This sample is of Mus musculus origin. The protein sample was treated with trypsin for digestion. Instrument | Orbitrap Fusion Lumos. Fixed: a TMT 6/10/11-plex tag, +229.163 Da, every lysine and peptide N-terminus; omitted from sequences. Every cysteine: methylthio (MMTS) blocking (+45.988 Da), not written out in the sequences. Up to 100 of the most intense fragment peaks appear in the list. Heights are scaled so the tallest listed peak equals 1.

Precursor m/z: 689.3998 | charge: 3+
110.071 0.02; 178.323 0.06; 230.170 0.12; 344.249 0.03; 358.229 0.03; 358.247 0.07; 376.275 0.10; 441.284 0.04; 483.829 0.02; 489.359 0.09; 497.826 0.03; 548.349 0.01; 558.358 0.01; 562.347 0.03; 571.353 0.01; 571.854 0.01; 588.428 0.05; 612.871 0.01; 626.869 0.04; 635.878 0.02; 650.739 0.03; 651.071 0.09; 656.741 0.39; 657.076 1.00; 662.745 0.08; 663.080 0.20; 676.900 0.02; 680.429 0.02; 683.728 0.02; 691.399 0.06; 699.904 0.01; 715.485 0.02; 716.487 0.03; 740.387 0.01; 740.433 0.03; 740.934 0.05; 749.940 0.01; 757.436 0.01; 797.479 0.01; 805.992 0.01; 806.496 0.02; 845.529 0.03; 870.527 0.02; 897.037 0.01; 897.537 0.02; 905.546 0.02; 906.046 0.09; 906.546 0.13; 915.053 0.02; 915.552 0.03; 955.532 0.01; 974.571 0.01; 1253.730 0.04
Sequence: QKPS(+79.97)LEEQVIK
Confidence: 0.99
Molecular formula: C81[13C]12H160N18[15N]3O28P
Precursor mass error: -0.8 ppm
Backbone bonds with an ion: 8 of 10
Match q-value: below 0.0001
Protein's organism: Mus musculus
Stretches of unproven order: P3-L5
Annotation:
precursor-H3PO4+++ 656.74
tag ion 230.17
y1 376.28
y2 489.36
b2++ 358.25
y3 588.43
b9-H3PO4++ 13C 740.93
b4-H3PO4++ 441.28
b7-H3PO4++ 626.87
y9-H3PO4 1253.73
y4 716.49
b6-H3PO4++ 562.35
b1 358.23
b9-H3PO4++ 740.43
y5 845.53
b5-H3PO4++ 497.83
b2 715.49
y10-H3PO4++ 13C 806.50
precursor-NH3+++ 683.73
y10-H3PO4++ 805.99
y6 974.57